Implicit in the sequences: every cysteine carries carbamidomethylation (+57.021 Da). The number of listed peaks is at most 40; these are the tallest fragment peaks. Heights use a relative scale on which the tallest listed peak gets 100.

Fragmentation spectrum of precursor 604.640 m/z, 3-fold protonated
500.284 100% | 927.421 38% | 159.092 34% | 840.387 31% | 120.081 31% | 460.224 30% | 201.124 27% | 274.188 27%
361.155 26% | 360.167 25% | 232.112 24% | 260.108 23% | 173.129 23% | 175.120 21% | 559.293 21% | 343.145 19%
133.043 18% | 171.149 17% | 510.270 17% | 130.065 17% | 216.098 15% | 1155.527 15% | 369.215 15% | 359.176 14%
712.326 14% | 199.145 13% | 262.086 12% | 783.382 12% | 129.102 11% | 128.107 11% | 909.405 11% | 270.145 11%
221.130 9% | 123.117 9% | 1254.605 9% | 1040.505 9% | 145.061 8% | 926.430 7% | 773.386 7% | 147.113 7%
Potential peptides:
1. VTCVVVDIS[Dehydrated]QNDPEVR - 0.85
2. other - 0.15
PTMs: dehydration on S9
Chemical formula: C76H126N22O27S
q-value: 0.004
Order not fixed by the main ion series: V1-T2, V6-D7, S9-D12, P13-E14
What each peak is: Imm-C(cam) (133.04) | internal VV-28 (171.15) | a2 (173.13) | y1 (175.12) | internal VV (199.15) | b2 (201.12) | internal CV-28 (232.11) | internal CV (260.11) | internal TC (262.09) | y2 (274.19) | b3-18 (343.15) | internal CVV (359.18) | b3 (361.16) | b4 (460.22) | y4 (500.28) | b5 (559.29) | y6-17 (712.33) | b7 (773.39) | y7-17 (840.39) | y8-17 (909.41) | y8 (926.43)

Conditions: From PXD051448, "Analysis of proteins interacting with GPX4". This one is from Homo sapiens. Cells lysed in NP40 buffer with protease/phosphatase inhibitors; 250 µg lysate incubated with anti-Flag magnetic beads, washed, bound proteins resolved by SDS-PAGE; LC-MS/MS on LTQ Orbitrap. Proteolysis was carried out with trypsin. Spectra were recorded on LTQ Orbitrap using HCD fragmentation.